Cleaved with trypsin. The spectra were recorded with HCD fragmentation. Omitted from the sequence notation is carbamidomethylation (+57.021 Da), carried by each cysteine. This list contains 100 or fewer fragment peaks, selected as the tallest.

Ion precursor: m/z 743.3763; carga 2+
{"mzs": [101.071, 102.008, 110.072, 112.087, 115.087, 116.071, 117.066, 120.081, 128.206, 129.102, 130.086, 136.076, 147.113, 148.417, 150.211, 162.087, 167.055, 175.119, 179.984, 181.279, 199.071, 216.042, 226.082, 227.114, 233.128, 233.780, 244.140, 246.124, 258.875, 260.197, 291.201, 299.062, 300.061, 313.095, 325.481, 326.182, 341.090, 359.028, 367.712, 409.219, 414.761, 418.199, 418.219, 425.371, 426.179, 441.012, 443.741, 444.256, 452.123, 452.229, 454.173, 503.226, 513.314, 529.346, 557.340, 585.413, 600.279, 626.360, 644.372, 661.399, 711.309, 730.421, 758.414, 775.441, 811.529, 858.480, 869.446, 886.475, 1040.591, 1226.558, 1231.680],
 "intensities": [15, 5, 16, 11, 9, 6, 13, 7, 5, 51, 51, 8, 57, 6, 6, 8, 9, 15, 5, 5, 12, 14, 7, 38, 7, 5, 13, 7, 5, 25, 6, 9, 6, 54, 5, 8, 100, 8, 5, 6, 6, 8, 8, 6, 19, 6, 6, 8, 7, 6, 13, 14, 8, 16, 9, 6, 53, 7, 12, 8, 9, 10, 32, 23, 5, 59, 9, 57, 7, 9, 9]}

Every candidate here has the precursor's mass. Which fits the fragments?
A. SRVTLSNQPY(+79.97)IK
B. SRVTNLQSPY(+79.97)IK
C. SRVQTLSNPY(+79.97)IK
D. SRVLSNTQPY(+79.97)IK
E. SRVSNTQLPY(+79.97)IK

SRVTLSNQPY(+79.97)IK, listed as A. How many b and y ions match? 12 for A, 9 for B, 8 for C, 9 for D and 8 for E.

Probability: 99%
Interpreted peaks: 101.07 is imm(Q); 112.09 is imm(R-NH3); 129.10 is y1-H2O; 130.09 is y1-NH3; 136.08 is imm(Y); 147.11 is y1; 216.04 is imm(Y(ph)); 227.11 is b2-NH3; 244.14 is b2; 260.20 is y2; 326.18 is b3-NH3; 443.74 is b8²⁺; 444.26 is b4; 454.17 is internal PY(+79.97)I; 503.23 is y3; 529.35 is a5; 557.34 is b5; 600.28 is y4; 626.36 is b6-H2O; 644.37 is b6; 711.31 is y5-NH3; 730.42 is a7; 758.41 is b7; 858.48 is a8; 869.45 is b8-NH3; 886.48 is b8; 1226.56 is b10